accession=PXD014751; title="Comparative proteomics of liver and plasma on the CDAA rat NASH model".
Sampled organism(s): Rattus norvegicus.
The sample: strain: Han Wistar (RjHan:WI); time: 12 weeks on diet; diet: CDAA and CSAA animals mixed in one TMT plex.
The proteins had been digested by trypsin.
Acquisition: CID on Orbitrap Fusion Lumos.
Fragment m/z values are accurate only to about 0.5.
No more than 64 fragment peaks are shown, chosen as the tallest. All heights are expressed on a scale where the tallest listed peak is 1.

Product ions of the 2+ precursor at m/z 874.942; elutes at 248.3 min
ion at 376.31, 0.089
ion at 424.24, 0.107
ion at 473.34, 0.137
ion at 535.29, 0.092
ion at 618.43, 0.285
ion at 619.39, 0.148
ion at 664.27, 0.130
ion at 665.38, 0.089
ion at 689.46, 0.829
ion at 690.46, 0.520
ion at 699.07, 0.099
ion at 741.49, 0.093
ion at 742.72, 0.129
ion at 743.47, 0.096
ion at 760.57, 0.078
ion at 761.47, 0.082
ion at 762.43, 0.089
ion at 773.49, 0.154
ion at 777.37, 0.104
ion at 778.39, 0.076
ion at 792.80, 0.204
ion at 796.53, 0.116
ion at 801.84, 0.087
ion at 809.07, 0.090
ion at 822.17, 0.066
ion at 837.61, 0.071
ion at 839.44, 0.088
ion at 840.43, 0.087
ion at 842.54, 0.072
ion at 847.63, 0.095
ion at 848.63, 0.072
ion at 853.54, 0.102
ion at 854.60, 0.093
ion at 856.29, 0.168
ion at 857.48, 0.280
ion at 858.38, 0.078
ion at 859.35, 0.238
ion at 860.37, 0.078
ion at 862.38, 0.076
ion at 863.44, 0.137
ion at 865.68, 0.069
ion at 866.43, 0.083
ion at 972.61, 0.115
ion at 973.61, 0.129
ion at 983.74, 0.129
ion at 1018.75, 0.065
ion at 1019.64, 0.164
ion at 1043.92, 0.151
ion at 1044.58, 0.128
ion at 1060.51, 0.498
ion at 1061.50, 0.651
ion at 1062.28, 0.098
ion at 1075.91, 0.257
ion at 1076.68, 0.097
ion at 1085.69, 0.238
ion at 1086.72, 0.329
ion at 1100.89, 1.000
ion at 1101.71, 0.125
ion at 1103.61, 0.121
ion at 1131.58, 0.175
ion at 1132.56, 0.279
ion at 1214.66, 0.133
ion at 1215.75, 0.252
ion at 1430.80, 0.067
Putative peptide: [TMT6plex]-QFLAPWIESQDW
Conf.: 55%
Alternatives: another sequence or form [45%]
Neutral mass: 1747.869 Da
Peak assignments:
mz,ion
535.29,y4
618.43,b3
619.39,b3 iso1
664.27,y5
689.46,b4
777.37,y6
972.61,b6
1060.51,y8
1085.69,b7
1131.58,y9
1214.66,b8